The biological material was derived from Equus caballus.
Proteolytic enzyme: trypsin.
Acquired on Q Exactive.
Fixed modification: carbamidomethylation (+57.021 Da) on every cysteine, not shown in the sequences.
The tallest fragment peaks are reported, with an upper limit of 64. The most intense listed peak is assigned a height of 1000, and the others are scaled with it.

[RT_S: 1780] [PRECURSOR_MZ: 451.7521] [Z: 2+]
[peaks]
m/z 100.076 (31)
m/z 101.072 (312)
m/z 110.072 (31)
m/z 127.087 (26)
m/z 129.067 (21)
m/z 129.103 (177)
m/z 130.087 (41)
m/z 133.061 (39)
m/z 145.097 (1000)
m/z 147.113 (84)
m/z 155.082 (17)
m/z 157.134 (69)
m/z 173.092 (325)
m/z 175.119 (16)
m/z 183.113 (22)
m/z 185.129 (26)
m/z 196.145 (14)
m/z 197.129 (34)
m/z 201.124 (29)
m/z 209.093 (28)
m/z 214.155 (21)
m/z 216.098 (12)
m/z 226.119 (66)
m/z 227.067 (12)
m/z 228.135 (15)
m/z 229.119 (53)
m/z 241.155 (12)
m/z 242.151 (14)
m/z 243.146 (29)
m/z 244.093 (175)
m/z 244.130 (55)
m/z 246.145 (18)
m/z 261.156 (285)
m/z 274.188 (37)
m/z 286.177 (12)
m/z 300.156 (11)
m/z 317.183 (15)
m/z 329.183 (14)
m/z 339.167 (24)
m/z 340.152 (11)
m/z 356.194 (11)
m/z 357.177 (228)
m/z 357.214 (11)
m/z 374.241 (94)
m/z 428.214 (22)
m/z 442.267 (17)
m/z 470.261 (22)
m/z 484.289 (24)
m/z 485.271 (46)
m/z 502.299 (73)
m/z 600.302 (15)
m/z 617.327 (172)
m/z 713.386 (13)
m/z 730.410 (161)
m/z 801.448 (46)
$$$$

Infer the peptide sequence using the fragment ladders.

Converting the precursor at m/z 451.7521 (2+) to neutral mass gives 901.490 Da.

We read the y series from the C-terminus, starting from water plus a proton (19.018):
y1 147.113: +128.095 = K
y2 261.156: +114.043 = N
y3 374.241: +113.085 = L/I
y4 502.299: +128.058 = Q
y5 617.327: +115.028 = D
y6 730.410: +113.083 = L/I
y7 801.448: +71.038 = A
Going from the last y ion to the whole peptide (MH+): 101.05 = T

b-ion series, N-terminus onward, starting at 1.007 (a proton):
b2 173.092: +172.085 = a gap that may be A + T (this step gives no order)
b3 286.177: +113.085 = L/I

Sequence matched: TALDQINK (theoretical mass 901.487 Da). Telling L from I takes more than these masses.

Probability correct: 0.99
Interpreted peaks: y1+ at 147.113, y2+ at 261.156, y3+ at 374.241, y4+ at 502.299, y5+ at 617.327, y6+ at 730.410, y7+ at 801.448, b2+ at 173.092, b3+ at 286.177, y1-H2O+ at 129.103, y1-NH3+ at 130.087, y2-H2O+ at 243.146, y2-NH3+ at 244.130, y3-NH3+ at 357.214, y4-H2O+ at 484.289, y4-NH3+ at 485.271, y5-NH3+ at 600.302, y6-NH3+ at 713.386, b2-H2O+ at 155.082, a2+ at 145.097, int(AL-CO) at 157.134, int(AL) at 185.129, int(LD-CO) at 201.124, int(QI-CO) at 214.155, int(DQ-CO) at 216.098, int(IN) at 228.135, int(LD) at 229.119, int(QI) at 242.151, int(DQ) at 244.093, int(ALD) at 300.156, int(QIN) at 356.194, int(LDQ) at 357.177, int(ALDQ) at 428.214, int(LDQI) at 470.261, imm Q at 101.072